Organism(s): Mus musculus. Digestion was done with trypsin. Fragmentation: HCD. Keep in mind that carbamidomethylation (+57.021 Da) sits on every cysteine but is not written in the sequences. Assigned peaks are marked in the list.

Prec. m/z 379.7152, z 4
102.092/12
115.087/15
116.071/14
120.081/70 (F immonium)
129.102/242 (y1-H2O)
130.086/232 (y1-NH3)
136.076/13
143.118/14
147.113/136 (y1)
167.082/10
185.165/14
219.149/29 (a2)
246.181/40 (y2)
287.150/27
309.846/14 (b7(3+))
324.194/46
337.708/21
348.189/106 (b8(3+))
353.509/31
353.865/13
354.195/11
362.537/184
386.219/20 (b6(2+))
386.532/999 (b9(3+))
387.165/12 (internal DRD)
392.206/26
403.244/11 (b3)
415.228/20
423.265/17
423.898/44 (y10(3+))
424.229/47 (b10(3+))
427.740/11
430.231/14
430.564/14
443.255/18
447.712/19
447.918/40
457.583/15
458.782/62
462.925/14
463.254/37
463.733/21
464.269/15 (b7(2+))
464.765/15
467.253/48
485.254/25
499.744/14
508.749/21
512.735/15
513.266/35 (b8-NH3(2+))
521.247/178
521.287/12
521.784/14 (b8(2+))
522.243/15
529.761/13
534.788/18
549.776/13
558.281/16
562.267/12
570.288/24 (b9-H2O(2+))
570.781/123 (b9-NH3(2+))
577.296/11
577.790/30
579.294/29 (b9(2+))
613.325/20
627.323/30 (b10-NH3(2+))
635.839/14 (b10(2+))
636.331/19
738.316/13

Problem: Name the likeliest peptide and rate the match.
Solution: VFRPRDRDDIVK
ID confidence: 0.99

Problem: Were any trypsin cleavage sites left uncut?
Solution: Total missed: 2 (after R5 and R7).

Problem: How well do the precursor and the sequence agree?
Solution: m/z calculated: 379.7152. Resulting error: 0.0 ppm.